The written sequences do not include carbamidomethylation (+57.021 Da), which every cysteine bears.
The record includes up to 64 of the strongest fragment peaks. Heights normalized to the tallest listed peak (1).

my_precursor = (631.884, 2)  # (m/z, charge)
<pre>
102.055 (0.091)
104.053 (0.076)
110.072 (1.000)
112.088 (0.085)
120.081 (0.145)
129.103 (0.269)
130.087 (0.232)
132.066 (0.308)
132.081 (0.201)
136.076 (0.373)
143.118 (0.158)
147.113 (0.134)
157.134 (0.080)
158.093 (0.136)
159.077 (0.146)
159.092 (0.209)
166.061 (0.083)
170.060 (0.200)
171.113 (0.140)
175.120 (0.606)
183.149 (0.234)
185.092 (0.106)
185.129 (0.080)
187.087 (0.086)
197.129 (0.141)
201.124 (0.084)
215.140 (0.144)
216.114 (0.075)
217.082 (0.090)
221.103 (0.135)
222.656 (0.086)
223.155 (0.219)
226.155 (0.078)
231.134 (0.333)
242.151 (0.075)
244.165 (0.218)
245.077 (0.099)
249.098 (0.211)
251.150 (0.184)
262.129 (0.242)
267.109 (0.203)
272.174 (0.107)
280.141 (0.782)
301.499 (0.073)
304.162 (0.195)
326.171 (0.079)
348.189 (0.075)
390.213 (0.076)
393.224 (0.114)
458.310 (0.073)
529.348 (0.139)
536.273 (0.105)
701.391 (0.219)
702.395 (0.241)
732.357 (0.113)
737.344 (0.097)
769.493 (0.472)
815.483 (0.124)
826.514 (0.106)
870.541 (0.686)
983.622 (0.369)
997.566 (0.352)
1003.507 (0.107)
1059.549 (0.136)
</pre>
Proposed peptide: AAHITPTVIALR - probable
Modifications: none
Calculated monoisotopic mass: 1261.7507 Da
Share of listed intensity explained: 36%
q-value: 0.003
Neutral mass: 1261.753 Da
Matched peaks:
| m/z | ion |
|---|---|
| 110.07 | Imm-H |
| 280.14 | b3+ |
| 870.54 | y8+ |
| 175.12 | y1+ |
| 769.49 | y7+ |
| 983.62 | y9+ |
| 262.13 | b3-H2O+ |
| 158.09 | y1-NH3+ |
| 393.22 | b4+ |
| 112.09 | Imm-R-NH3 |

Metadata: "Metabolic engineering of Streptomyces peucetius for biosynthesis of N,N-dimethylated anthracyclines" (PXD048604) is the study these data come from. Sample: Streptomyces peucetius subsp. caesius. Peptides were produced with trypsin as the protease. Instrument: Q Exactive HF; fragmentation: HCD.